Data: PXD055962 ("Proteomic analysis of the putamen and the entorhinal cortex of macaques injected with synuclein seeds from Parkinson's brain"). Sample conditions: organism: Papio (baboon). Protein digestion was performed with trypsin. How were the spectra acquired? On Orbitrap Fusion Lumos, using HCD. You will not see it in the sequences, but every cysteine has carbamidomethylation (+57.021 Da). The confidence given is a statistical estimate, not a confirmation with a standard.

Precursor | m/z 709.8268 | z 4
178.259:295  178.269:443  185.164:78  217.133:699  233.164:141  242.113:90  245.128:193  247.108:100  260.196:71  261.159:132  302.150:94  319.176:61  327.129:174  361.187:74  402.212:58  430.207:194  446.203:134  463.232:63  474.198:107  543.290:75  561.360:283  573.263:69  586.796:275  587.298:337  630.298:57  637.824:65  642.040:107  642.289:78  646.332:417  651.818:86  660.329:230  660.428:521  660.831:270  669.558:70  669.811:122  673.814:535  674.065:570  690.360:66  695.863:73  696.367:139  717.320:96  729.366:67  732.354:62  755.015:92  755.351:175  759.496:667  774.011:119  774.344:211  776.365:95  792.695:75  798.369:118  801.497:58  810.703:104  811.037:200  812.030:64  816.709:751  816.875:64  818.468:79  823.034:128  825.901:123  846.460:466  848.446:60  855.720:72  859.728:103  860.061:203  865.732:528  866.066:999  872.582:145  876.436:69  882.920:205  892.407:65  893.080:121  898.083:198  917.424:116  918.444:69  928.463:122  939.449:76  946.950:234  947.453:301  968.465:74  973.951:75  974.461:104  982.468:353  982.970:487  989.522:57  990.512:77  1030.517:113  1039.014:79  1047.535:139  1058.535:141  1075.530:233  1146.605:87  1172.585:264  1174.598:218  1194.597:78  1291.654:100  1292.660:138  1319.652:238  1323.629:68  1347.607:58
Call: SSSTTYFKRNSHTDNVSYEHSFNK (confidence 60%); alternatively none of these (confidence 40%)
Observed mass: 2835.278 Da
Assigned peaks:
  261.159 y2
  586.796 b10++
  587.298 b10++ M+1
  774.344 b7
  798.369 b14-NH3++
  1058.535 b9
  1172.585 b10